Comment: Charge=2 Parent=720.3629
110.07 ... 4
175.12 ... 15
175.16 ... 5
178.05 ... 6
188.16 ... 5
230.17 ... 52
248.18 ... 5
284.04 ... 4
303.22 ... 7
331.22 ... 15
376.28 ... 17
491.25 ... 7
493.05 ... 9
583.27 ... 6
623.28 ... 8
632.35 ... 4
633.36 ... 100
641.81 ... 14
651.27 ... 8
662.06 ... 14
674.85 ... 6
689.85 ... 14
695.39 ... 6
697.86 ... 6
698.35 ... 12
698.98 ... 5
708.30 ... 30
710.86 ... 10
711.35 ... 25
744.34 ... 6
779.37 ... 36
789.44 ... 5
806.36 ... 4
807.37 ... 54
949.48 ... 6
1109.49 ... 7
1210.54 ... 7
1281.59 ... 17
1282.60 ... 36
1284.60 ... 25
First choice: (+229.16)-TC(+57.02)C(+57.02)GVPC(+57.02)K(+229.16) - very high, 99%
Mass error: -1.7 ppm
Bonds covered: 6 of 7
Precursor neutral mass: 1438.711 Da
Fragment annotation: 376.28 = y1 +K(+229.16), 633.36 = y3 +PC(+57.02), 789.44 = y5 +GV, 949.48 = y6 +C(+57.02), 1109.49 = y7 +C(+57.02), 331.22 = b1 +(+229.16)-T, 491.25 = b2 +C(+57.02), 651.27 = b3 +C(+57.02), 708.30 = b4 +G, 807.37 = b5 +V, 303.22 = a1, 623.28 = a3, 779.37 = a5, 711.35 = p-H2O(2+), 230.17 = intact tag

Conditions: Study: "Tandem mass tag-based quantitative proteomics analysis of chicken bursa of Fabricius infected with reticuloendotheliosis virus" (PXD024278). The material is from Gallus gallus. The proteins underwent trypsin digestion. The instrument was Q Exactive Plus, and the fragmentation method was HCD.